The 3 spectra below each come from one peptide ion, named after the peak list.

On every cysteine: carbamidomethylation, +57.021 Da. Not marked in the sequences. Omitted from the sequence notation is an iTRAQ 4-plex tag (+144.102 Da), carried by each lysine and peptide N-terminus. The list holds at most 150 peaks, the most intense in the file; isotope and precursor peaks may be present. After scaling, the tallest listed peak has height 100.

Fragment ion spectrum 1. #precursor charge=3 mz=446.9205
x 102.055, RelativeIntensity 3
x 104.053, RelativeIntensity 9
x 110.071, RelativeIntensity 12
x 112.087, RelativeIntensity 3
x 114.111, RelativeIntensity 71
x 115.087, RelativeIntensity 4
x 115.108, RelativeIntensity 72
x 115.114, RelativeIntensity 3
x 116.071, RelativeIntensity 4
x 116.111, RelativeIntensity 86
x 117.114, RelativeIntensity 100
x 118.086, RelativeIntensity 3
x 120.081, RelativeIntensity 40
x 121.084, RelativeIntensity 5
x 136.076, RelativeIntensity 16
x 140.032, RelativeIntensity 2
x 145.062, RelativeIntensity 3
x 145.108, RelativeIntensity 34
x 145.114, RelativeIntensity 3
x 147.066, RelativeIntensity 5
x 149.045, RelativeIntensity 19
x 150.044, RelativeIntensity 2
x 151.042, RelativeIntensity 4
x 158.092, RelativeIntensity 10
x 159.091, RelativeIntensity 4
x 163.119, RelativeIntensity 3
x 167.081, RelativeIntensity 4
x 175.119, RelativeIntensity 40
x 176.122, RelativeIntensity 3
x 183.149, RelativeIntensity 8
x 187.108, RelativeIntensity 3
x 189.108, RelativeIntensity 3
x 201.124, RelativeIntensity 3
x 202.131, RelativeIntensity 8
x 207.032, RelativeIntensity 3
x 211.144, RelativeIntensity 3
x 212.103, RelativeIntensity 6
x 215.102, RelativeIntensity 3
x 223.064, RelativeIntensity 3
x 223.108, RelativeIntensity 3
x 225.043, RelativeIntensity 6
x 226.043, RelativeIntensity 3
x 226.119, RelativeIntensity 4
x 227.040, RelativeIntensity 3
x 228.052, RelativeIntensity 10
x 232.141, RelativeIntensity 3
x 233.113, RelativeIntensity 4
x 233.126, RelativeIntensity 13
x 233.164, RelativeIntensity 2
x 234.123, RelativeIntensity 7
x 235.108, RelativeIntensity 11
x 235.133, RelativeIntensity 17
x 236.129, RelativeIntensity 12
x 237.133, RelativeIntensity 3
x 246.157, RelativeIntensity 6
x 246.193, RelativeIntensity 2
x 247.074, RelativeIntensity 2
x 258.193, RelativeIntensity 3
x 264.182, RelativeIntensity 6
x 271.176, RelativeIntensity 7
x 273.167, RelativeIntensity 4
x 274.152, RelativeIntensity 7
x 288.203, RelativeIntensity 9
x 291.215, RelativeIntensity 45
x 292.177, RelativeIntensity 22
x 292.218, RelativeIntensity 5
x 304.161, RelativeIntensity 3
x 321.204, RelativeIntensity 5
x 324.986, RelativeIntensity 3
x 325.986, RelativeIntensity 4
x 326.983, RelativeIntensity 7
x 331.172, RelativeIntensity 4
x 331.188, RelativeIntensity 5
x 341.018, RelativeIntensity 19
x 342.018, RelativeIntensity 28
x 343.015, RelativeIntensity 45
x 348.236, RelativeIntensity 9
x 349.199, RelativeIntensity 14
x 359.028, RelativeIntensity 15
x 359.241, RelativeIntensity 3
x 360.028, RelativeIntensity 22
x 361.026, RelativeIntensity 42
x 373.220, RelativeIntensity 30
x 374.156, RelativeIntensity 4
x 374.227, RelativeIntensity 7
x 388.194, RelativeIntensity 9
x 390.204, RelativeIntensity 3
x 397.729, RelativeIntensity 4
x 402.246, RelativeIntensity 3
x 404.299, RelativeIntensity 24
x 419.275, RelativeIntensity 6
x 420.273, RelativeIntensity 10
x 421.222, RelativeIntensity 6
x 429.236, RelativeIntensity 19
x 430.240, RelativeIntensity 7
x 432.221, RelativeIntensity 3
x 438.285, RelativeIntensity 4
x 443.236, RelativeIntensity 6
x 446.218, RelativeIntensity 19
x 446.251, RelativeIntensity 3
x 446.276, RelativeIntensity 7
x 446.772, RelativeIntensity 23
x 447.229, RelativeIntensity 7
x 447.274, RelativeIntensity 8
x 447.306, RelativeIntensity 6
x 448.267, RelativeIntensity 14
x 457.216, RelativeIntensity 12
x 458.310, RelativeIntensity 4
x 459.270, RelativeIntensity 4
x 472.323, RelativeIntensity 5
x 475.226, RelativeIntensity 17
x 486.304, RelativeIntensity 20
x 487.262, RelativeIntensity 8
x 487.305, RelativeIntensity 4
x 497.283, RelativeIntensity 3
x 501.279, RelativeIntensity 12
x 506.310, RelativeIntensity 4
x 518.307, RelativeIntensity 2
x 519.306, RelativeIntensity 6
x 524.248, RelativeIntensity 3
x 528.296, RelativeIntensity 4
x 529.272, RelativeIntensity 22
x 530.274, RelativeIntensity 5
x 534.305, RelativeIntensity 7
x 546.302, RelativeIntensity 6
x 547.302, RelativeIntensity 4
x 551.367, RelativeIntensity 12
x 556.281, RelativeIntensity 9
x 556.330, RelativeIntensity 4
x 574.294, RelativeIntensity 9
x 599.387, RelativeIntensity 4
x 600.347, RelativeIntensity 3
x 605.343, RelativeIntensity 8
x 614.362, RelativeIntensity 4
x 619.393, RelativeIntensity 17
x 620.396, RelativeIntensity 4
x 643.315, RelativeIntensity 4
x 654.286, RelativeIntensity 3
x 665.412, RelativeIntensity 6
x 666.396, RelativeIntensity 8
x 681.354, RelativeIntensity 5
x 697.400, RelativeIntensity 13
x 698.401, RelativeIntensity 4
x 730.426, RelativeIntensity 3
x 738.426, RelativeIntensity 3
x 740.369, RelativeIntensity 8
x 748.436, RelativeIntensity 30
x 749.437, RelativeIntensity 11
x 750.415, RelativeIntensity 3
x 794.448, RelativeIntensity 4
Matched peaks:
- tag reporter, 117.114
- tag reporter, 116.111
- tag reporter, 115.108
- tag reporter, 114.111
- y1, 175.119
- intact tag, 145.108
- b2, 373.220
- y4, 529.272
- b3, 486.304
- y1-NH3, 158.092
- y6, 740.369
- b2 isotope, 374.227
- y4 isotope, 530.274
- y5, 643.315
- a3, 458.310
- b4, 599.387
- b3 isotope, 487.305
- y3, 432.221
- b1, 258.193
- imm. R-NH3, 112.087
- imm. E, 102.055
- y2, 304.161
- tag reporter, 115.114
- y1 isotope, 176.122
Likeliest peptide: IDIIPNPQER
Chance of being right: 0.90
Next best: -
Calculated monoisotopic mass: 1337.7425 Da
Error: -2.1 ppm
Bonds covered: 9 of 9
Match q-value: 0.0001

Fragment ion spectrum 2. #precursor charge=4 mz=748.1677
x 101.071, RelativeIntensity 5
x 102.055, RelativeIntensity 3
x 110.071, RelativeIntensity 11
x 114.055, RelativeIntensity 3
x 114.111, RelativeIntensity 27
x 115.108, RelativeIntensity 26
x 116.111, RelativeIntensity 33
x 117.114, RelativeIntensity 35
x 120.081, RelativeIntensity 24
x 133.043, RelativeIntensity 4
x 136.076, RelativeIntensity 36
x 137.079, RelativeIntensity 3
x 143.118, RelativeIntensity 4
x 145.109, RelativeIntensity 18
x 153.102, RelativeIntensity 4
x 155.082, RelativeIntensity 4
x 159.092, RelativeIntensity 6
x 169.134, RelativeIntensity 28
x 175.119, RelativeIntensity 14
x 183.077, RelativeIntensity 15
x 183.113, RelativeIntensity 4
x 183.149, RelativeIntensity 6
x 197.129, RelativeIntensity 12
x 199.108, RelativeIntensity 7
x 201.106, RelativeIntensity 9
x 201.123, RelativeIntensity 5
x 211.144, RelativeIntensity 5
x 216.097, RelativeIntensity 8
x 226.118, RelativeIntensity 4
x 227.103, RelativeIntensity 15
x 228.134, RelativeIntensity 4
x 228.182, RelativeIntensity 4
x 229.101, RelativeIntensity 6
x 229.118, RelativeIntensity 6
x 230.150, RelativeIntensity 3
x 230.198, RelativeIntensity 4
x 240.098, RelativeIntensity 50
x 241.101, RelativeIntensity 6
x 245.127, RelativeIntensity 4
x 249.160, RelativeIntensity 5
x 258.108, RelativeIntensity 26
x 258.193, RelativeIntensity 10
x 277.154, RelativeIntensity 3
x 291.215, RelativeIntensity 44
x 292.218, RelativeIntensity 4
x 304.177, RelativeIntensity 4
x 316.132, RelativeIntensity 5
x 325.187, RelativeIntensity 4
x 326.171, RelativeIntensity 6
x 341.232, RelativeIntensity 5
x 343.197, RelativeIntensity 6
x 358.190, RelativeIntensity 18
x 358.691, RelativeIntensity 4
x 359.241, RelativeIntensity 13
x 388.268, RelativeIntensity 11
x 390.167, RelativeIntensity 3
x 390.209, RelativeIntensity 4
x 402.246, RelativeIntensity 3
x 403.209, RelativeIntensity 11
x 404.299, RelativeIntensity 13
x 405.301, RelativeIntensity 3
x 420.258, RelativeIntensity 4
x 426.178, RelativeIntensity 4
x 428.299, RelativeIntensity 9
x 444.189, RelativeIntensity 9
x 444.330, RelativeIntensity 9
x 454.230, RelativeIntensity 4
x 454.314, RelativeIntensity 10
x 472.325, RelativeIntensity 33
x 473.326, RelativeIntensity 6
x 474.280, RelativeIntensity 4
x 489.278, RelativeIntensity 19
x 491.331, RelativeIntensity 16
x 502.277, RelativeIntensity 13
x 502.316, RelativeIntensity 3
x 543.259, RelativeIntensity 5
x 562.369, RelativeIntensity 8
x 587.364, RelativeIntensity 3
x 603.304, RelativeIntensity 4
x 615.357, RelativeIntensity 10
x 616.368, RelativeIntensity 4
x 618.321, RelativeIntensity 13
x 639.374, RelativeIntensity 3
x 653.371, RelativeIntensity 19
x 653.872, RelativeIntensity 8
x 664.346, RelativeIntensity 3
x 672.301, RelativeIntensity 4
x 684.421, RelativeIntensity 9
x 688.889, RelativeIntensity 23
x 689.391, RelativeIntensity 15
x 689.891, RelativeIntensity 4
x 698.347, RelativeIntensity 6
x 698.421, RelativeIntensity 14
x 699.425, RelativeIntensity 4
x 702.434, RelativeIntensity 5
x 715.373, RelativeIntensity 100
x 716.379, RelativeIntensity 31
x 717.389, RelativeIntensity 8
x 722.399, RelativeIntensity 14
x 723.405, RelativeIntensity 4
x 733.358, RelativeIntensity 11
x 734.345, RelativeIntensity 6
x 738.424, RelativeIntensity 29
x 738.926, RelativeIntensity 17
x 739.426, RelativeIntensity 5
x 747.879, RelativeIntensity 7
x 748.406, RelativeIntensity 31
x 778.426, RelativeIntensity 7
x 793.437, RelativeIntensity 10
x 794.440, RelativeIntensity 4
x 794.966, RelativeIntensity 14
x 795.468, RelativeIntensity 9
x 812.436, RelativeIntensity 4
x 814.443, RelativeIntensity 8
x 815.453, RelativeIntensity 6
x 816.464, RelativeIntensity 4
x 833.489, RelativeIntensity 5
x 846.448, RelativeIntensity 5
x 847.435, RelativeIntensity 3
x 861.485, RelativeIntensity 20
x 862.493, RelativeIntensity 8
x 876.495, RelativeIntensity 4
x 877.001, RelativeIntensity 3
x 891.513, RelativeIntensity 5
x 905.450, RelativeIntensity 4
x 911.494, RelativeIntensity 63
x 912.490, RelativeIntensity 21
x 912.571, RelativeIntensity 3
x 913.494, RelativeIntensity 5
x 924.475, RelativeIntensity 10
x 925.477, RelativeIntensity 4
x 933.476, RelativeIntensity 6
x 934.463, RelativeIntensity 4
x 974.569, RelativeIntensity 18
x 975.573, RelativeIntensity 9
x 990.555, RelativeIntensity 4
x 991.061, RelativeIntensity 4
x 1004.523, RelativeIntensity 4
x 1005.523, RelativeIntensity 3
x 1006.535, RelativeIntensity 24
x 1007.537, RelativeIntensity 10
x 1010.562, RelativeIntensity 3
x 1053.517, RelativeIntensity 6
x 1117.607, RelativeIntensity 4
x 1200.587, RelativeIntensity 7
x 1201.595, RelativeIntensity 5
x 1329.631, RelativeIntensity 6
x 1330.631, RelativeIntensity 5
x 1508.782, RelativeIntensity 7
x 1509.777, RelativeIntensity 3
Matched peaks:
- y6, 715.373
- y8, 911.494
- imm. Y, 136.076
- tag reporter, 117.114
- tag reporter, 116.111
- b3, 472.325
- y6 isotope, 716.379
- b12(2+), 738.424
- int VP-CO, 169.134
- tag reporter, 114.111
- tag reporter, 115.108
- b11(2+), 688.889
- y8 isotope, 912.490
- b6, 861.485
- y4, 489.278
- b10(2+), 653.371
- b7, 974.569
- y6(2+), 358.190
- intact tag, 145.109
- b12(2+) isotope, 738.926
- int PE, 227.103
- b11(2+) isotope, 689.391
- b5, 698.421
- b13(2+), 794.966
- y1, 175.119
- int PPHAV, 502.277
- b2, 359.241
- y5, 618.321
- int VP, 197.129
- imm. H, 110.071
- int PPHA, 403.209
- int PPHAVI, 615.357
- b3-H2O, 454.314
- b1, 258.193
- a3, 444.330
- b13(2+) isotope, 795.468
- b7 isotope, 975.573
- y7, 814.443
- b10(2+) isotope, 653.872
- int QS, 216.097
- y6 2nd isotope, 717.389
- b6 isotope, 862.493
- int PE-CO, 199.108
- int VPE, 326.171
- b3 isotope, 473.326
- y6-NH3, 698.347
- int ID, 229.118
- int LP-CO, 183.149
- y7 isotope, 815.453
- b12(2+) 2nd isotope, 739.426
- y8 2nd isotope, 913.494
- int YL-CO, 249.160
- int ID-CO, 201.123
- a6, 833.489
- imm. Q, 101.071
- b2-H2O, 341.232
- int LP, 211.144
- int VQ, 228.134
- int PEVQ, 454.230
- y6(2+) isotope, 358.691
- a1, 230.198
- b16(2+) isotope, 991.061
- b5 isotope, 699.425
- b14(2+), 876.495
- y2-NH3, 245.127
- b11(2+) 2nd isotope, 689.891
- y3, 390.209
- b16(2+), 990.555
- imm. Y isotope, 137.079
- y9, 1010.562
- int PEY, 390.167
- b14(2+) isotope, 877.001
- imm. E, 102.055
- int YL, 277.154
Likeliest peptide: LTLPEYLPPHAVIYIDVPVPEVQSR
Chance of being right: 0.99
Next best: -
Calculated monoisotopic mass: 2988.6446 Da
Error: -1.0 ppm
Bonds covered: 19 of 24
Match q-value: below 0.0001

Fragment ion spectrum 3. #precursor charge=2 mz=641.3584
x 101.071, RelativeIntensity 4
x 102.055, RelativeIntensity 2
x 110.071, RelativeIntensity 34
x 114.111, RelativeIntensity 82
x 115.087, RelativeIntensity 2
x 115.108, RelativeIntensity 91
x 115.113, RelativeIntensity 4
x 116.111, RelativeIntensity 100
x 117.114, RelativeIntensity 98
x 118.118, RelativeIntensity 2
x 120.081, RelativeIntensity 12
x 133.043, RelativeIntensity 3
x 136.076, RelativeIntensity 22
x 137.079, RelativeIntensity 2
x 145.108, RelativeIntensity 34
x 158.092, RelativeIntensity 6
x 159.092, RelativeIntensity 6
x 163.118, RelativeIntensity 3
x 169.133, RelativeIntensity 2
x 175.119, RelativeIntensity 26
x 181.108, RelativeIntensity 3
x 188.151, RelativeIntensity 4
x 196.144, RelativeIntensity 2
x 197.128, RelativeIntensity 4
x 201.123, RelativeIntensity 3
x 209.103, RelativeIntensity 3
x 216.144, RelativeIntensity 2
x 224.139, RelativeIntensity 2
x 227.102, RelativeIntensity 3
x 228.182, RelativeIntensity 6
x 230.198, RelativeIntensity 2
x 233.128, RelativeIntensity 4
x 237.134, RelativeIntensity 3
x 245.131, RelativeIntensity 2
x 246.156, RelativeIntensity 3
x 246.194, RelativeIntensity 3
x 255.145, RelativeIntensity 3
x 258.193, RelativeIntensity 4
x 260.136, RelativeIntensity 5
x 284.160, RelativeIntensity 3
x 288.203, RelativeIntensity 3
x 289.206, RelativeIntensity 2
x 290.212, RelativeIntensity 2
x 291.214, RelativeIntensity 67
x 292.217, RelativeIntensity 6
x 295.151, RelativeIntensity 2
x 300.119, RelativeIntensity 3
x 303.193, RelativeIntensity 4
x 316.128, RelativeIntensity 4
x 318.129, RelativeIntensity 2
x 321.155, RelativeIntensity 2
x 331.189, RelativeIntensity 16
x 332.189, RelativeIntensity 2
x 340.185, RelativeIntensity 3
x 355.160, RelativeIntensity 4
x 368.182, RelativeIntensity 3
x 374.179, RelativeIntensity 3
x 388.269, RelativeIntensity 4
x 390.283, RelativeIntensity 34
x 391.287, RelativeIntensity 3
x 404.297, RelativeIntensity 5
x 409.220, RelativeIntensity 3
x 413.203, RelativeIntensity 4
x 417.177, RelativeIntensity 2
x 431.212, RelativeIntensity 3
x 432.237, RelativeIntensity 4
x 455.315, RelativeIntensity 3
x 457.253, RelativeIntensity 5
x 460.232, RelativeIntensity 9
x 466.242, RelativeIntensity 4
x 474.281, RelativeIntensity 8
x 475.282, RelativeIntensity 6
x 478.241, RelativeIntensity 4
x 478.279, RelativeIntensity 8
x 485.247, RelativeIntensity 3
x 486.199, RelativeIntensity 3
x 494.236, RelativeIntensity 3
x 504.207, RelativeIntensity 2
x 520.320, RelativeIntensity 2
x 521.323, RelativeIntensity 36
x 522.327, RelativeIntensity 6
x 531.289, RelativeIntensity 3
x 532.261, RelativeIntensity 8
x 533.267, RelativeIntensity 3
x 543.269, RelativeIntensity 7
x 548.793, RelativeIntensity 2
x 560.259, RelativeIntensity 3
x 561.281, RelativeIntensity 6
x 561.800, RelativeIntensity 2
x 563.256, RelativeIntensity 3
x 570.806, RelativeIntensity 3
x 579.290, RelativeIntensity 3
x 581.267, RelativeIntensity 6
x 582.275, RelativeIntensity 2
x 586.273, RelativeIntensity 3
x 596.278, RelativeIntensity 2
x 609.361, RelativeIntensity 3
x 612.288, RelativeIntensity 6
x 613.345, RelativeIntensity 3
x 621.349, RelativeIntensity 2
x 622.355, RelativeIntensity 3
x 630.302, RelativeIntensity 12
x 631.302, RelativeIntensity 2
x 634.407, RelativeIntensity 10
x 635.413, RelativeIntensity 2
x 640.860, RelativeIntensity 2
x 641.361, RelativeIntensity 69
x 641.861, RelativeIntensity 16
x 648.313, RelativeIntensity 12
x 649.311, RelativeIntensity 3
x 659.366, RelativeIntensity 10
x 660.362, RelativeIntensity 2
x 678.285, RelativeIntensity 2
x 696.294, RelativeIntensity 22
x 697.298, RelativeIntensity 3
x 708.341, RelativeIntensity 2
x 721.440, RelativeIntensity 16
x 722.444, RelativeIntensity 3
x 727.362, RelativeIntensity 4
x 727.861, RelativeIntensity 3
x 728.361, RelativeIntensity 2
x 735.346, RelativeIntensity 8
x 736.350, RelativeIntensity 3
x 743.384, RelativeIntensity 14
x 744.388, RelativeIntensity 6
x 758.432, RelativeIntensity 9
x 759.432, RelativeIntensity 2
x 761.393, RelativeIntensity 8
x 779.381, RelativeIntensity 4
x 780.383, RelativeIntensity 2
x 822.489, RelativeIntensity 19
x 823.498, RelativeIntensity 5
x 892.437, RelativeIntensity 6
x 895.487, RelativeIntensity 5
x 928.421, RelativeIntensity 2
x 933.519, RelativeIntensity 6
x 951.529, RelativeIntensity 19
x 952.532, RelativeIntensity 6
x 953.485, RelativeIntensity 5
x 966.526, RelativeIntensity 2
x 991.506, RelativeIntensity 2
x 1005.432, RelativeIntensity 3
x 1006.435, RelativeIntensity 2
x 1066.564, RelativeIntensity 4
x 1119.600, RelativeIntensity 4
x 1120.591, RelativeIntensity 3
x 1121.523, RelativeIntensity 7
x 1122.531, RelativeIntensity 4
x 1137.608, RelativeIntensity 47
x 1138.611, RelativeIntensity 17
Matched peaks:
- tag reporter, 116.111
- tag reporter, 117.114
- tag reporter, 115.108
- tag reporter, 114.111
- prec(2+), 641.361
- y1, 291.214
- y3, 521.323
- intact tag, 145.108
- y2, 390.283
- y7, 951.529
- y6, 822.489
- b1, 331.189
- y5, 721.440
- prec(2+) isotope, 641.861
- b5-H2O, 743.384
- b4-H2O, 630.302
- b4, 648.313
- y4, 634.407
- b2, 460.232
- b5, 761.393
- b3-H2O, 543.269
- b5-H2O isotope, 744.388
- y1 isotope, 292.217
- b6, 892.437
- y3 isotope, 522.327
- y7-H2O, 933.519
- imm. W, 159.092
- b3, 561.281
- y7 isotope, 952.532
- y6 isotope, 823.498
- a1, 303.193
- a2, 432.237
- tag reporter, 115.113
- y2 isotope, 391.287
- y5 isotope, 722.444
- b4 isotope, 649.311
- int ETS-H2O, 300.119
- int ETSI, 431.212
- tag reporter isotope, 118.118
- imm. E, 102.055
- b4-H2O isotope, 631.302
- b7, 991.506
- b1 isotope, 332.189
- int ETS, 318.129
- y4 isotope, 635.413
Likeliest peptide: WETSIMVK
Chance of being right: 0.99
Next best: -
Calculated monoisotopic mass: 1280.7042 Da
Error: -1.5 ppm
Bonds covered: 7 of 7
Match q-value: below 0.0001

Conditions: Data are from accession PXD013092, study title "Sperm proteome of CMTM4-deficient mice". Sampled organism(s): Mus musculus. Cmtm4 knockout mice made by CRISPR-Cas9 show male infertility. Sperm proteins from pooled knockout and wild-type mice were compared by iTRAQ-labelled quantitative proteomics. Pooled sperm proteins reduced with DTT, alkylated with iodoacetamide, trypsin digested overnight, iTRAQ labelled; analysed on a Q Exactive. Sample conditions: material: sperm; itraq mix: Cmtm4 knockout and wild type. Proteins were subjected to digestion with trypsin. Spectrometer: Q Exactive.